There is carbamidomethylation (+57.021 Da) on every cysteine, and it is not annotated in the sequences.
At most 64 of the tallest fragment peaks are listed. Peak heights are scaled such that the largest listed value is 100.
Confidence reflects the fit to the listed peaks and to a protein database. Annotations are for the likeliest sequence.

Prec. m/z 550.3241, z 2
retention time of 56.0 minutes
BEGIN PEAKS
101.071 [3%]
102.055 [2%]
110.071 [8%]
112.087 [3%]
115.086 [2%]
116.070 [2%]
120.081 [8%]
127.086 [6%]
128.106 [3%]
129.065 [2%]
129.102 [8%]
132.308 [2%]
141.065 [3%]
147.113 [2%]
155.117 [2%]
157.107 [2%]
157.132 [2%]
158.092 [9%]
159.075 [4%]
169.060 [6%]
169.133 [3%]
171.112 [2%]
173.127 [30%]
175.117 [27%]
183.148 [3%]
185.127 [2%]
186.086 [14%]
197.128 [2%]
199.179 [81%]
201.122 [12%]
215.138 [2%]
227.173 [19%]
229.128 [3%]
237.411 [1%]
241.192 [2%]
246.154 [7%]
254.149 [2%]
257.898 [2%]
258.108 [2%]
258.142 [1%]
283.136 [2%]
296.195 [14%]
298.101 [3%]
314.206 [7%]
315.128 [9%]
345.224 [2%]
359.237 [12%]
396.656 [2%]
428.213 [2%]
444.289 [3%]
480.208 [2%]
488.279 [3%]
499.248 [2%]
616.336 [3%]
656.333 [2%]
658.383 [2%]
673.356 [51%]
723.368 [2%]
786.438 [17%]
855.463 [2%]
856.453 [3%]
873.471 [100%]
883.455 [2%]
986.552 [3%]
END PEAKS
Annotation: 101.071: imm. Q, 102.055: imm. E, 112.087: imm. R-NH3, 157.107: y1-H2O+, 157.132: internal LA-CO, 158.092: y1-NH3+, 171.112: internal IG, 173.127: internal IS-CO, 175.117: y1+, 185.127: internal LA, 186.086: internal GQ, 199.179: a2+, 201.122: internal IS, 227.173: b2+, 229.128: y2-NH3+, 246.154: y2+, 258.108: internal QE, 258.142: internal SIG, 296.195: b3-H2O+, 314.206: b3+, 315.128: internal GQE, 359.237: y3+, 428.213: internal IGQE, 488.279: y4+, 616.336: y5+, 656.333: y6-NH3+, 673.356: y6+, 786.438: y7+, 855.463: y8-H2O+, 856.453: y8-NH3+, 873.471: y8+, 986.552: y9+
Best hit: LISIGQELAR
Certainty: high, 99%
Next best: none
Modified residues: none; Precursor mass error: -5.5 ppm; Cleavages seen: 9 of 9; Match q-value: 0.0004

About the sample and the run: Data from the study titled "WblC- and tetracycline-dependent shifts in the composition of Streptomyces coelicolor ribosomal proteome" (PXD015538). Sample organism: Streptomyces coelicolor A3(2). The sample: strain: A3(2); material: 70S ribosome fraction; genotype: wblC deletion mutant; treatment: tetracycline; dose: 0.25 µg/ml; time: 2 h. The proteins underwent trypsin digestion. Run on Q Exactive, fragmented with HCD.